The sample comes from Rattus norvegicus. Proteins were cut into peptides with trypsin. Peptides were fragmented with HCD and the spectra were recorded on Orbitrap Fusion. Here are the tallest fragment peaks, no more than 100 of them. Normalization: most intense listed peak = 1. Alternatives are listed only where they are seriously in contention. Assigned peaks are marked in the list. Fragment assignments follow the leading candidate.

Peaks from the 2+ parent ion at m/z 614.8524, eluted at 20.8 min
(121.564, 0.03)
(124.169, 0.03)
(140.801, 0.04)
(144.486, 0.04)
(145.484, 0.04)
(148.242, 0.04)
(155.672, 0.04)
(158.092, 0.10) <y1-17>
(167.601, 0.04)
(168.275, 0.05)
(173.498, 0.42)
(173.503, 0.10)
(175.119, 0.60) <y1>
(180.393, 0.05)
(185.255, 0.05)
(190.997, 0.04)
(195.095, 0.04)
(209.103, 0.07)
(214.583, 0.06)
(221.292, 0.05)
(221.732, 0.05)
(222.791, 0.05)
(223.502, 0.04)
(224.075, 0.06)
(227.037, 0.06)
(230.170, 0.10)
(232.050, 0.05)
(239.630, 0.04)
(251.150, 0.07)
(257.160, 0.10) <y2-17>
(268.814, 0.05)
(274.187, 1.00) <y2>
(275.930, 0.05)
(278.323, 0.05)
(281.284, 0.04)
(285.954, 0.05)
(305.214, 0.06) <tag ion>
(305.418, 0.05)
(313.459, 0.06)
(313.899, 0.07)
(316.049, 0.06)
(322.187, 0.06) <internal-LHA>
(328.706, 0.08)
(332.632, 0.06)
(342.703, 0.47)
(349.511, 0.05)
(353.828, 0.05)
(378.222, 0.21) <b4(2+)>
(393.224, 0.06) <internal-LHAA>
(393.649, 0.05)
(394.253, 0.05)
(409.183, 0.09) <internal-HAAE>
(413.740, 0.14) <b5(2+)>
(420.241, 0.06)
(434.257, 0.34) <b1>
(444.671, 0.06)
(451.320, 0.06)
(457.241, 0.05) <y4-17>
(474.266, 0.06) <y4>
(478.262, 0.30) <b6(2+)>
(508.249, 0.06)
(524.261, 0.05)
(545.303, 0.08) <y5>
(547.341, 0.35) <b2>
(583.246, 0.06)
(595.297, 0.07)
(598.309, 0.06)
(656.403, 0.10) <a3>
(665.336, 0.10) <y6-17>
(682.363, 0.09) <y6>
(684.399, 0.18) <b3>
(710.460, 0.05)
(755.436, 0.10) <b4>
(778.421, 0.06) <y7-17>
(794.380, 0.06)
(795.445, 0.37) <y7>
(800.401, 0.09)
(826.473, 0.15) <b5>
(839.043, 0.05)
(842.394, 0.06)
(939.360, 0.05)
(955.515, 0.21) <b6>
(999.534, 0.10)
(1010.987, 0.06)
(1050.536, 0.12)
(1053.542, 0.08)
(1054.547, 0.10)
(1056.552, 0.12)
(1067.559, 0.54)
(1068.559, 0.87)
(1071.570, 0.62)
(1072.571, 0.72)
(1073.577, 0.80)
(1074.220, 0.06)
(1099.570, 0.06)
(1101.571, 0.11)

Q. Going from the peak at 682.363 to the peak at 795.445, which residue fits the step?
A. Gap: 113.082 | Match: leucine or isoleucine (L/I) | Residue mass: 113.084

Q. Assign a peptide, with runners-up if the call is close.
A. [TMTpro]-ELHAAEVR
Certainty: 0.99
Also possible: none close

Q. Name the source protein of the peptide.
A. Stathmin-3 (Stmn3, Q9JHU6), residues 162 to 169.

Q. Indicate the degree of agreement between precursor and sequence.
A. That is an error of +0.5 ppm, since the calculated m/z is 614.8521.

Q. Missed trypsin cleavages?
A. None present.

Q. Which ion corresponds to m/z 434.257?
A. The peak at m/z 434.257 is the ion b1, which here means the first residue (E), charge 1+.